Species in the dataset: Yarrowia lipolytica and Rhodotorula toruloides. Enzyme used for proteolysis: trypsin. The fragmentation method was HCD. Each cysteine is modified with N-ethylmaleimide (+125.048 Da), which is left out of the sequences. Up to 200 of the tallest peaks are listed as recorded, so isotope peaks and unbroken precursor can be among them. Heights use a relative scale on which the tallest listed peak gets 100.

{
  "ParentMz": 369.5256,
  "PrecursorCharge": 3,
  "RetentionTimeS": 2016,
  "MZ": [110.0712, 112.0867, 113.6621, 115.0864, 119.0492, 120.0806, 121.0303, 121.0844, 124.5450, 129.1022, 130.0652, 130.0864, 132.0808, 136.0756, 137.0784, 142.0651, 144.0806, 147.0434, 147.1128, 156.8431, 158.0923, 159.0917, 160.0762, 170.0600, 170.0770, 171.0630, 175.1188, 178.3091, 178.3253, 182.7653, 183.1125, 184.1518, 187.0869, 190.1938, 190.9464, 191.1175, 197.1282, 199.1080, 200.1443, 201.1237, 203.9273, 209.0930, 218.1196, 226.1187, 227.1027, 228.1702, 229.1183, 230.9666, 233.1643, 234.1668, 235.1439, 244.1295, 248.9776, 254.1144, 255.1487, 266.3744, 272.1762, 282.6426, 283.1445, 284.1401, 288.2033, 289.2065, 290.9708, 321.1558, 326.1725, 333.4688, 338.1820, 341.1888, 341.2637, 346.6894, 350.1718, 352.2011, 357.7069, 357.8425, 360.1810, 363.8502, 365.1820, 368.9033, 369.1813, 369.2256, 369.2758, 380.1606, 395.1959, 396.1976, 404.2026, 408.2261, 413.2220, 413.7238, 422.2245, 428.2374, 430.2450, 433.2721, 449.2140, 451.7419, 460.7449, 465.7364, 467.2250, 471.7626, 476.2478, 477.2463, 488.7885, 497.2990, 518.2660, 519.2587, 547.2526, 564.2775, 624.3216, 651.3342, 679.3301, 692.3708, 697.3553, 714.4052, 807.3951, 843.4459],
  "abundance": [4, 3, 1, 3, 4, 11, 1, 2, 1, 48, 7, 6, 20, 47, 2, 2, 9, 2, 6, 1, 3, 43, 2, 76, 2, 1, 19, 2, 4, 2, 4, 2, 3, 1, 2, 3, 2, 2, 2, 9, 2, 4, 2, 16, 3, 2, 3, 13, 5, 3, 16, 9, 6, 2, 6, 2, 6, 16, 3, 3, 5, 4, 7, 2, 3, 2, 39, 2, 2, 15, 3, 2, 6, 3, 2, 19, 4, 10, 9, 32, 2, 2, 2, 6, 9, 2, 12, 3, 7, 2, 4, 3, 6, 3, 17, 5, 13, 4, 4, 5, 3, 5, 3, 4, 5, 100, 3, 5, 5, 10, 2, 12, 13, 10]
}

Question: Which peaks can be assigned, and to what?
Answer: 175.1188 y1 +R, 338.1820 y2 +Y, 467.2250 y3 +E, 564.2775 y4 +P, 282.6426 y4^2, 692.3708 y5 +K, 346.6894 y5^2, 807.3951 y6 +D, 404.2026 y6^2, 460.7449 y7^2 +L, 158.0923 y1-17, 321.1558 y2-17, 449.2140 y3-18, 547.2526 y4-17, 395.1959 y6-18^2, 451.7419 y7-18^2, 272.1762 a2, 363.8502 prec-17^3, 199.1080 internal PE-28, 201.1237 internal LD-28, 209.0930 internal PE-18, 227.1027 internal PE, 229.1183 internal LD, 244.1295 internal DK, 112.0867 immonium R-17, 136.0756 immonium Y, 159.0917 immonium W, 137.0784 immonium Y iso1, 283.1445 y4^2 iso1

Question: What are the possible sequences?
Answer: WLDKPEYR
Posterior probability: 99%

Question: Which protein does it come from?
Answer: BY PROTMAP: gi|647402938|emb|CDR49126.1| RHTO0S23e01178g1_1 [Rhodosporidium toruloides] (FGENESH: predicted gene_1.48, A0A0K3C6B6, Rhodotorula toruloides), residues 975 to 982; it is shared, with other genes numbering 2.